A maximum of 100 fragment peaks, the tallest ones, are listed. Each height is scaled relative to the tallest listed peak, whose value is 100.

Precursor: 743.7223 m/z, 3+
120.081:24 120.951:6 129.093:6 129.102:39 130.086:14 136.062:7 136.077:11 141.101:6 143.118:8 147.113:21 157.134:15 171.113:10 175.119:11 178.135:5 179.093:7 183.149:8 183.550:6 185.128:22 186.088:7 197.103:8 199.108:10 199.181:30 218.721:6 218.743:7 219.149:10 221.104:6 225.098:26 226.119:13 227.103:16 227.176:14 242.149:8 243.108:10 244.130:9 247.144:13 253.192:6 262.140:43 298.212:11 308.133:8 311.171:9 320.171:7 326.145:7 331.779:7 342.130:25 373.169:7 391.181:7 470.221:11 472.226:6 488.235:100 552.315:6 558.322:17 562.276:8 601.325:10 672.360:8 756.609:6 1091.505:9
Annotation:
147.113,y1
262.140,y2
391.181,y3
488.235,y4
601.325,y5
672.360,y6
227.176,b2
552.315,b5
129.102,y1-H2O
130.086,y1-NH3
244.130,y2-H2O
373.169,y3-H2O
470.221,y4-H2O
199.181,a2
298.212,int(LAL)
308.133,int(SHT-H2O)
326.145,int(SHT)
342.130,int(PED)
Proposed peptide: ILSHTIGINHNDELALPEDK
Certainty: 90%
Lower-ranked matches: -
Chemical formula: C97H157N27O33
Calculated mass: 2228.1437 Da
Error: +0.6 ppm
Intensity explained: 50%
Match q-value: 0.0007
Taxon: Proteus mirabilis
Observed mass: 2228.145 Da
Peptide ends: one end was not made by the enzyme
Order not fixed by the main ion series: S3-T5, I6-L14

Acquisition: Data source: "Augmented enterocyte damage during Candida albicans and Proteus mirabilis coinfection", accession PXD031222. The study covers Candida albicans and Proteus mirabilis HI4320. Conditions of this sample: strain: HI4320; medium: KBM cell culture medium; treatment: none (unconditioned medium); time: 5 h. Enzyme: trypsin. Recorded on Q Exactive HF.